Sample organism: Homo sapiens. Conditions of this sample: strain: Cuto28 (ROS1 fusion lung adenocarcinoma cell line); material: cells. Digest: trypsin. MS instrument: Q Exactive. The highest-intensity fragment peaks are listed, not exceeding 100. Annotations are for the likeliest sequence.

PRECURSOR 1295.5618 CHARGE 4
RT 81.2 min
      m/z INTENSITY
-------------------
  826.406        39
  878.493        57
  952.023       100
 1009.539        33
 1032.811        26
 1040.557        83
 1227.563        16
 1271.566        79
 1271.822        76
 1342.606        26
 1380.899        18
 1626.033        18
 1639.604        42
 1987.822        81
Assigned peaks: y10 at 1040.557; y14²⁺ at 878.493; y15²⁺ +F at 952.023; y16²⁺ +D at 1009.539; b5 at 826.406; b10 at 1342.606; b15 at 1987.822
Suggested sequence: [TMTpro]-MAGFDGSAWDEEEEEPPDHQY[Phospho]Y[Phospho]NDFPGK[TMTpro]EPPLGGVVDMR
Match confidence: uncertain
Neutral mass: 5178.218 Da